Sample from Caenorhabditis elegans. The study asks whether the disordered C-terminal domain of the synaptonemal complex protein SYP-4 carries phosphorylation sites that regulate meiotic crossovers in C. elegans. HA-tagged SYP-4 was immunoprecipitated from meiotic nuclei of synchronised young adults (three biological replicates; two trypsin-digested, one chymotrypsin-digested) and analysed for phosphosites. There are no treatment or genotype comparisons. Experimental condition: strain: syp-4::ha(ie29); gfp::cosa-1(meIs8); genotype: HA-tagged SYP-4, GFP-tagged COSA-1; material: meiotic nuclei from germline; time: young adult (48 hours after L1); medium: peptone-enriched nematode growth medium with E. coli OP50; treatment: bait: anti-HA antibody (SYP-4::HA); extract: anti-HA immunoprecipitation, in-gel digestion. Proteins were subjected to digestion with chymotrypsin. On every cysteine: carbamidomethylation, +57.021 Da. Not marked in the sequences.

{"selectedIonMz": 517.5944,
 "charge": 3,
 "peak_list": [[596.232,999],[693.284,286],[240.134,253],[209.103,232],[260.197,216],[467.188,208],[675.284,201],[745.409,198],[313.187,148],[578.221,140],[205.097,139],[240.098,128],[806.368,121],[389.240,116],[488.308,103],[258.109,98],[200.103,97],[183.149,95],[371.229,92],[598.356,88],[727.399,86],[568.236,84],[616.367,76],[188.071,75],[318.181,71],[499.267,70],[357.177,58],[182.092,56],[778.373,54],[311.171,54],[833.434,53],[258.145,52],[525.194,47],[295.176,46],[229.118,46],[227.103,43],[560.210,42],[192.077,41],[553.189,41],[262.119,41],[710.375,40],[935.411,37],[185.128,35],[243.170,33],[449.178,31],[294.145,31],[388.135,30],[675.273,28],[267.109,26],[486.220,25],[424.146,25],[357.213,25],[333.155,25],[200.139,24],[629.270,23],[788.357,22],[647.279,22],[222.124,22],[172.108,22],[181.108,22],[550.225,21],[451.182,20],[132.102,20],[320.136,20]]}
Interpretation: AHEEEPIEQVEKL
Probability correct: 0.99
Monoisotopic mass: 1549.7624 Da | Mass error: -0.7 ppm | Matched intensity: 72% | Backbone bonds with an ion: 10 of 12 | Source protein: 26S rRNA (cytosine-C(5))-methyltransferase nsun-1 (nsun-1, Q9TYV5) | Protein positions: 54-66
Peak assignments:
132.10 → y1
260.20 → y2
389.24 → y3
488.31 → y4
616.37 → y5
745.41 → y6
209.10 → b2
467.19 → b4
596.23 → b5
693.28 → b6
806.37 → b7
935.41 → b8
243.17 → y2-NH3
371.23 → y3-H2O
598.36 → y5-H2O
727.40 → y6-H2O
320.14 → b3-H2O
449.18 → b4-H2O
578.22 → b5-H2O
675.27 → b6-H2O
788.36 → b7-H2O
181.11 → a2
568.24 → a5
778.37 → a7
227.10 → internal EP
229.12 → internal VE
240.10 → internal EQ-H2O
240.13 → internal EK-H2O
258.11 → internal EQ
258.15 → internal EK
267.11 → internal HE
357.18 → internal EQV
357.21 → internal VEK
388.14 → internal EEE
486.22 → internal EQVE
525.19 → internal HEEE